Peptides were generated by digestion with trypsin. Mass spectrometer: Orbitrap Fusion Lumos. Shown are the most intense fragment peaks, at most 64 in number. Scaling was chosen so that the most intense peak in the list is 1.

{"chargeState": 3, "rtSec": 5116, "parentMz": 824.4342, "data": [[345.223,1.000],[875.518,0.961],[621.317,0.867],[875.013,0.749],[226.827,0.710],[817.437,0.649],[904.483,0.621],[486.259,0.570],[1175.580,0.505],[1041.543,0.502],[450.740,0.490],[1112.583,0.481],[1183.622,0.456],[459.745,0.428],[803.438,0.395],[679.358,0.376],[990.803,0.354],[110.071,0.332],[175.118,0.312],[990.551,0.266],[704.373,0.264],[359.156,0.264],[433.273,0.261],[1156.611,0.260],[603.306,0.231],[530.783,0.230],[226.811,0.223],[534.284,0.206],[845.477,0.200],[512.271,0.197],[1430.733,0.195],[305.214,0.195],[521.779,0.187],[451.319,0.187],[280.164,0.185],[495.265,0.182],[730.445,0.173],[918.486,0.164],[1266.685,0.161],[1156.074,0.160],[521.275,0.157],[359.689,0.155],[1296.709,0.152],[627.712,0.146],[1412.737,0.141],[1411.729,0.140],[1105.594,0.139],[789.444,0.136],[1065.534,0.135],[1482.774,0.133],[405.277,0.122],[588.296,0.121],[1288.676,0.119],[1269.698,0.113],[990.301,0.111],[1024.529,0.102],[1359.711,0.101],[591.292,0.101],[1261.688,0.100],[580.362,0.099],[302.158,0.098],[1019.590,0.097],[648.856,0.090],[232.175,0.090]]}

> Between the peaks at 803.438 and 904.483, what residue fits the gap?
Taking the difference yields 101.045, in agreement with threonine (T), residue mass 101.048.

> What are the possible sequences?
{"(tmtpro)-DNSPVTAADIAAHTVIMDGLR": "99%"}

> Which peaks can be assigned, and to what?
345.223,y3
621.317,b3
817.437,b5
904.483,y8
1175.580,b9
1041.543,y9
1112.583,y10
1183.622,y11
803.438,y7
110.071,Imm-H
175.118,y1
704.373,y6
359.156,int. TAAD
603.306,b3-H2O
534.284,b2
512.271,y9-H2O^2
1430.733,b12
305.214,intact tag
521.779,y9^2 13C
918.486,b6
521.275,y9^2
1296.709,y12
1412.737,b12-H2O
1411.729,y13
789.444,a5
1482.774,y14
1288.676,b10
1024.529,y9-NH3
1359.711,b11
591.292,y5
648.856,y12^2

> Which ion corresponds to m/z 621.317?
The identity of the m/z 621.317 peak is b3: the first 3 residues (DNS), charge 1+.

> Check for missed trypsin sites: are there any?
Missed sites: 0.